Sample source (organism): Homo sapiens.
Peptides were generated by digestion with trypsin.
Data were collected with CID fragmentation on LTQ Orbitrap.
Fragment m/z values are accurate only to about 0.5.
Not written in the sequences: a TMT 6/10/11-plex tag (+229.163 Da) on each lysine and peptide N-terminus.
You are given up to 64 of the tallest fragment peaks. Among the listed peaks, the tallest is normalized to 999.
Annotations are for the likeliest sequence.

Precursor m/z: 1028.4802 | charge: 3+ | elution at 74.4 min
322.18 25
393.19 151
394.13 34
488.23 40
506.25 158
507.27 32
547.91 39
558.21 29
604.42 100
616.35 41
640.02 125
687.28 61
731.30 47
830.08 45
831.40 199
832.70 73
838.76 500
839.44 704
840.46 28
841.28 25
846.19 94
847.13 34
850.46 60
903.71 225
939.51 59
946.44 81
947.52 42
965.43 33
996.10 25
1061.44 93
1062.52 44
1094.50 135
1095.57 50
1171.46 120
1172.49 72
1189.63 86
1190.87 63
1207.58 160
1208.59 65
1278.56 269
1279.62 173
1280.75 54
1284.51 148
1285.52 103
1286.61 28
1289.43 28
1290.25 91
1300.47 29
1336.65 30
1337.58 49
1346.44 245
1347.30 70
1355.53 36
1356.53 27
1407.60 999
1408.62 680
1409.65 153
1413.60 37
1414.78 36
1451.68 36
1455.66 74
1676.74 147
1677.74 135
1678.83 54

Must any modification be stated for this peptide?
Nope.

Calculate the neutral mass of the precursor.
Computed: 3082.419 Da. Method: (m/z − 1.00728) × 3.

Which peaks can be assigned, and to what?
| m/z | ion |
|---|---|
| 322.18 | y2 |
| 393.19 | y3 |
| 506.25 | y4 |
| 831.40 | y7 |
| 946.44 | y8 |
| 1061.44 | y9 |
| 1189.63 | y10 |
| 1336.65 | y11 |
| 1451.68 | y12 |
| 1676.74 | y14 |
| 838.76 | y14++ |
| 903.71 | y15++ |
| 558.21 | b4 |
| 687.28 | b5 |
| 850.46 | b6 |
| 965.43 | b7 |
| 1094.50 | b8 |
| 1207.58 | b9 |
| 604.42 | b9++ |
| 1278.56 | b10 |
| 640.02 | b10++ |
| 1407.60 | b11 |
| 1289.43 | b21++ |
| 1346.44 | b22++ |
| 488.23 | y4-H2O |
| 1171.46 | y10-H2O |
| 394.13 | y3 isotope |
| 507.27 | y4 isotope |
| 947.52 | y8 isotope |
| 1062.52 | y9 isotope |
| 1095.57 | b8 isotope |
| 1208.59 | b9 isotope |
| 1279.62 | b10 isotope |
| 1408.62 | b11 isotope |
| 1677.74 | y14 isotope |

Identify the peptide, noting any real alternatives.
DAAAEYDELAEPQDFQDDPDIIAFR
Certainty: 99%
Close rivals: none

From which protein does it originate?
Dynactin subunit 4 (DCTN4, Q9UJW0), residues 371 to 395.